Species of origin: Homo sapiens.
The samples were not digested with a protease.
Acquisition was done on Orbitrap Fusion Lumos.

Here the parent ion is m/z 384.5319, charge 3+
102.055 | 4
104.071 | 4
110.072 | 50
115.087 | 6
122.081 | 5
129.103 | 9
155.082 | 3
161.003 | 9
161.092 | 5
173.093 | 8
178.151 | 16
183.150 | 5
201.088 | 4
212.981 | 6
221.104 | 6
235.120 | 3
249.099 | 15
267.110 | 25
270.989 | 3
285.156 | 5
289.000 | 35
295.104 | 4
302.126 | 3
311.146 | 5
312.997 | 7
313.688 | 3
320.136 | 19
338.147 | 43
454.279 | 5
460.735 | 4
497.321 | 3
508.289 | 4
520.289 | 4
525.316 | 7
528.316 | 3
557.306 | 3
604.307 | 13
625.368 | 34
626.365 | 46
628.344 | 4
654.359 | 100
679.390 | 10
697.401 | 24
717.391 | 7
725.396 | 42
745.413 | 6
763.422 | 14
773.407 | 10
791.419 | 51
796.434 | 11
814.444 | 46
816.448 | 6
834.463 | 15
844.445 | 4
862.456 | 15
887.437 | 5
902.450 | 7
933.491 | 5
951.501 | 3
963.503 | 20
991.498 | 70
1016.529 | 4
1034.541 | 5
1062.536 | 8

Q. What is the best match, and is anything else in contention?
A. AEHPLSRAEAA 99%

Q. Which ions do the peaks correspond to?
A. 102.055 immonium E | 110.072 immonium H | 161.092 y2 | 173.093 a2 | 201.088 b2 | 235.120 int(HP) | 249.099 int(EH-H2O) | 267.110 int(EH) | 320.136 b3-H2O | 338.147 b3 | 454.279 int(PLSR) | 525.316 int(PLSRA) | 604.307 y6 | 654.359 int(PLSRAE) | 717.391 y7 | 763.422 a7 | 773.407 b7-H2O | 791.419 b7 | 796.434 y8-H2O | 814.444 y8 | 834.463 a8 | 844.445 b8-H2O | 862.456 b8 | 933.491 y9-H2O | 951.501 y9 | 963.503 a9 | 991.498 b9 | 1034.541 a10 | 1062.536 b10

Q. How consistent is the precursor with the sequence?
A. From the calculated m/z, 384.5316, an error of +0.7 ppm follows.

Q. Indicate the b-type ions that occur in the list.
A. b2, b3, b7, b8, b9 and b10.